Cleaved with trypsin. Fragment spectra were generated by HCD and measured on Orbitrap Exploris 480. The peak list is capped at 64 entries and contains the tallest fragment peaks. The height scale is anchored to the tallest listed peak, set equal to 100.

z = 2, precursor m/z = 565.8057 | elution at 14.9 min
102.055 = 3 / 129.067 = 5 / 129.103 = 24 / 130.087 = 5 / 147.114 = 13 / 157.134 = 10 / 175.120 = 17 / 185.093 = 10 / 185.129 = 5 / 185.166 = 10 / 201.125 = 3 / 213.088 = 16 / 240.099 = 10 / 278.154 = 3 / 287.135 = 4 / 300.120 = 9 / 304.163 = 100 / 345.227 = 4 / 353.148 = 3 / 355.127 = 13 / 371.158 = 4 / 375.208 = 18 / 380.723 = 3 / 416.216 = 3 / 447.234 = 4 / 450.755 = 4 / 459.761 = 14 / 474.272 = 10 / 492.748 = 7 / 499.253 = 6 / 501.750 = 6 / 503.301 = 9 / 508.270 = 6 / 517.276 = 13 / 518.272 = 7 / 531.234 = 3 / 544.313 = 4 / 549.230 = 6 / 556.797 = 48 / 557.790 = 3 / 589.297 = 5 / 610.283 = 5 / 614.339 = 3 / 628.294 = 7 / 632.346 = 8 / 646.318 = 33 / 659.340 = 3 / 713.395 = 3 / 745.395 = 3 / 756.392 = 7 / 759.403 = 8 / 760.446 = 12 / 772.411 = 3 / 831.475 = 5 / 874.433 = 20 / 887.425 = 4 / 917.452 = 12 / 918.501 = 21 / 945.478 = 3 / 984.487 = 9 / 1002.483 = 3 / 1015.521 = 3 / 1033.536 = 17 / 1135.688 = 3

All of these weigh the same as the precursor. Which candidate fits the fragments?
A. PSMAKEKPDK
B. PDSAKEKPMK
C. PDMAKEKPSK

B, namely PDSAKEKPMK. Counting the matched b and y ions gives 7 for A, 20 for B and 8 for C.

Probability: 90%
Marked peaks:
* 147.114 = y1
* 278.154 = y2
* 375.208 = y3
* 503.301 = y4
* 632.346 = y5
* 760.446 = y6
* 380.723 = y6 2+
* 831.475 = y7
* 918.501 = y8
* 459.761 = y8 2+
* 1033.536 = y9
* 517.276 = y9 2+
* 213.088 = b2
* 300.120 = b3
* 371.158 = b4
* 499.253 = b5
* 628.294 = b6
* 756.392 = b7
* 984.487 = b9
* 492.748 = b9 2+
* 129.103 = y1-H2O
* 130.087 = y1-NH3
* 614.339 = y5-H2O
* 450.755 = y8-H2O 2+
* 1015.521 = y9-H2O
* 508.270 = y9-H2O 2+
* 353.148 = b4-H2O
* 610.283 = b6-H2O
* 185.093 = a2
* 556.797 = prec-H2O 2+
* 416.216 = SAKE internal
* 102.055 = immonium E